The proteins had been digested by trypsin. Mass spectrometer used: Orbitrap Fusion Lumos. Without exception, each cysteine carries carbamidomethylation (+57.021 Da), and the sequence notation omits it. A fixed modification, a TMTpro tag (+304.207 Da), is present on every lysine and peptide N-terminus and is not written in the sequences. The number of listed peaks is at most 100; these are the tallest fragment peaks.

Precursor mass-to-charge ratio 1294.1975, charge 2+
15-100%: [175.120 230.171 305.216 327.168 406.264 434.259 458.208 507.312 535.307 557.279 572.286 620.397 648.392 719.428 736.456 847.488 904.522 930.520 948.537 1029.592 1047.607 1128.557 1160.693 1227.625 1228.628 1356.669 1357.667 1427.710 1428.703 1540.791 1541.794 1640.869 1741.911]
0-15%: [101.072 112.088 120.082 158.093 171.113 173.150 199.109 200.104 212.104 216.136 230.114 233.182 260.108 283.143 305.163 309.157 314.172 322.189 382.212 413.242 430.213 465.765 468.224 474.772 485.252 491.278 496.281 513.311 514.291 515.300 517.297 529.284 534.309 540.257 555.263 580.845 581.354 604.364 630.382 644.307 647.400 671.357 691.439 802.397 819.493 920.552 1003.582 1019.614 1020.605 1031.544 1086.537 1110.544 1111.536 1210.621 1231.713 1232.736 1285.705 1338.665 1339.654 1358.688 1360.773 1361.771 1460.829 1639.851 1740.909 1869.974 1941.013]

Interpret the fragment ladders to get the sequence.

Taking the precursor at m/z 1294.1975 with its charge of 2+, we get a neutral mass of 2586.380 Da.

y ladder (C-terminus first), start = water + proton (19.018):
y1 175.120: +156.102 = R
y2 322.189: +147.069 = F
y3 485.252: +163.063 = Y
y4 572.286: +87.034 = S
y5 671.357: +99.071 = V
y6 802.397: +131.040 = M
y? 1128.557: +326.160 = a gap of unknown composition
y? 1227.625: +99.068 = V
y? 1356.669: +129.044 = E
y? 1427.710: +71.041 = A
y? 1540.791: +113.081 = L/I
y? 1639.851: +99.060 = V
y? 1740.909: +101.058 = T
How far from the last y ion to MH+? 846.48 = a gap of unknown composition

Beginning at a proton (1.007), read the b ions from the N-terminus:
b1 434.259: +433.252 = E with the terminal +304.21
b2 535.307: +101.048 = T
b3 648.392: +113.085 = L/I
b4 719.428: +71.036 = A
b5 847.488: +128.060 = Q
b6 948.537: +101.049 = T
b7 1047.607: +99.070 = V
b8 1160.693: +113.086 = L/I
b10 1360.773: +200.080 = a gap consistent with A + E

Together the steps give ETLAQTVLAEV{326.160}MVSYFR, with each open stretch written as its mass. Mass does not tell L from I, so L stands for either.

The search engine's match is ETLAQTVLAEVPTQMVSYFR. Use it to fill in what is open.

The gap of 326.160 is PTQ, calculated 326.159.
Calculated mass 2586.369 Da; observed 2586.380 Da.

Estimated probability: 0.99
Labelled peaks: 175.120 y(1), 322.189 y(2), 485.252 y(3), 572.286 y(4), 671.357 y(5), 802.397 y(6), 1128.557 y(9), 1227.625 y(10), 1356.669 y(11), 1427.710 y(12), 1540.791 y(13), 1639.851 y(14), 1740.909 y(15), 434.259 b(1), 535.307 b(2), 648.392 b(3), 719.428 b(4), 847.488 b(5), 948.537 b(6), 1047.607 b(7), 1160.693 b(8), 1360.773 b(10), 158.093 y(1)-NH3, 305.163 y(2)-NH3, 468.224 y(3)-NH3, 555.263 y(4)-NH3, 1110.544 y(9)-H2O, 1111.536 y(9)-NH3, 1338.665 y(11)-H2O, 1339.654 y(11)-NH3, 517.297 b(2)-H2O, 630.382 b(3)-H2O, 930.520 b(6)-H2O, 1029.592 b(7)-H2O, 406.264 a(1), 507.312 a(2), 620.397 a(3), 691.439 a(4), 819.493 a(5), 1019.614 a(7), 171.113 internal PT-CO, 199.109 internal PT, 200.104 internal AQ, 212.104 internal QT-H2O, 230.114 internal QT, 260.108 internal QM, 309.157 internal PTQ-H2O, 314.172 internal LAE, 327.168 internal PTQ, 413.242 internal VLAE, 458.208 internal PTQM, 557.279 internal PTQMV, 644.307 internal PTQMVS, 101.072 immonium Q, 112.088 immonium R-NH3, 120.082 immonium F, 305.216 cleaved tag, 1228.628 y(10) isotope, 1357.667 y(11) isotope, 1361.771 b(10) isotope, 1428.703 y(12) isotope, 1541.794 y(13) isotope